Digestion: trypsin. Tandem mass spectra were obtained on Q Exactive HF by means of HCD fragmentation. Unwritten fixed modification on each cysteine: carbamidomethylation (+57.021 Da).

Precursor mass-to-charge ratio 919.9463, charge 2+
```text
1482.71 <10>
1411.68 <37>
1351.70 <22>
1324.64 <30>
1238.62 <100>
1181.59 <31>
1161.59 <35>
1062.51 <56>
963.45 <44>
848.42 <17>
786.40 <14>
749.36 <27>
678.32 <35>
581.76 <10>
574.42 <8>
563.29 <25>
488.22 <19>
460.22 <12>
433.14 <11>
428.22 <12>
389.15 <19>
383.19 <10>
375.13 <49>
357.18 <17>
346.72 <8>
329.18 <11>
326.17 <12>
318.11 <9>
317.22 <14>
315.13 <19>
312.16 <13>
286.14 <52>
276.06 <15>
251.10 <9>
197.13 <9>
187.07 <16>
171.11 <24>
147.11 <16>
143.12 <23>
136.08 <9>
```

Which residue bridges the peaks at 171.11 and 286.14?
It works out to 115.03, which fits aspartate (D) (residue mass 115.03).

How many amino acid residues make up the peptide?
18 residues.

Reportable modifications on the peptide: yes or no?
Nope.

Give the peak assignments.
136.08  Y immonium
143.12  a2
147.11  y1
171.11  b2
187.07  internal DA
251.10  internal SY
286.14  b3
317.22  y3
318.11  internal ADM
329.18  a4
357.18  b4
428.22  b5
563.29  y5
678.32  b7
749.36  y7
848.42  y8
963.45  y9
1062.51  y10
1161.59  b12
1324.64  y12
1411.68  y13
1482.71  y14

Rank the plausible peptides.
GLDAASYVVDVADMDAVK
Posterior probability: 99%

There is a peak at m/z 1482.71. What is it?
Assignment for m/z 1482.71: y14, i.e. the last 14 residues (ASYVVDVADMDAVK), charge 1+.

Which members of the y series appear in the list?
y1, y3, y5, y7, y8, y9, y10, y12, y13 and y14.